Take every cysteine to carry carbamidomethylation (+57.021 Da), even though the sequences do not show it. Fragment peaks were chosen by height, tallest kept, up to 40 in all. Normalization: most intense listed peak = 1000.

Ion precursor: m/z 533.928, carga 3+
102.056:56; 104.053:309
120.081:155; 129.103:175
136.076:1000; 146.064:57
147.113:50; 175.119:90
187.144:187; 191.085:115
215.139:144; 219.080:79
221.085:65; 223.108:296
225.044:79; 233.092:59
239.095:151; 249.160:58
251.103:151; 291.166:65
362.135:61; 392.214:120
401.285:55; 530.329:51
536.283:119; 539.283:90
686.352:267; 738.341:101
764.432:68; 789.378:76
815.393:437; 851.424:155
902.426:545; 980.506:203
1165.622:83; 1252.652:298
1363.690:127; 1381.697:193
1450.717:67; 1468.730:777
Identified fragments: y1 +R (175.119); y3 +LL (401.285); y4 +E (530.329); y6 +SF (764.432); y8 +SE (980.506); y10 +GK (1165.622); y11 +S (1252.652); y12 +E (1381.697); y13 +S (1468.730); b2 +MS (219.080); y12-H2O (1363.690); y13-H2O (1450.717); a2 (191.085); imm(E) (102.056); imm(M) (104.053); imm(F) (120.081)
Peptide call: MSESGKSESFELLR
Probability: 0.99
Formula: C67H110N18O25S
Calculated mass: 1598.7610 Da
Explained intensity: 38%
Backbone bonds with an ion: 9 of 13
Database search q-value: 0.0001
Organism: Homo sapiens
Measured neutral mass: 1598.762 Da
Residues the ladder does not order: G5-K6, S7-E8, S9-F10

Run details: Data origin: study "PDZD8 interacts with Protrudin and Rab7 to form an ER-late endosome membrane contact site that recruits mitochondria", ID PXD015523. Origin (species): Homo sapiens. The study identifies interaction partners of the ER protein PDZD8 and of Protrudin (ZFYVE27) to characterise an ER–late endosome membrane contact site. Endogenous proteins were immunoprecipitated from crosslinked HCT116 cells with anti-PDZD8 or anti-Protrudin antibodies, or without antibody as control, in three biological replicates each, and analysed by label-free mass spectrometry. Conditions of this sample: strain: HCT116; material: cells; treatment: DSP crosslinking; extract: immunoprecipitation, on-bead tryptic digest. Digestion enzyme: trypsin. The experiment used Q Exactive Plus as its mass spectrometer. Multiply charged fragments may be listed at their singly charged m/z, since the data were charge-deconvoluted.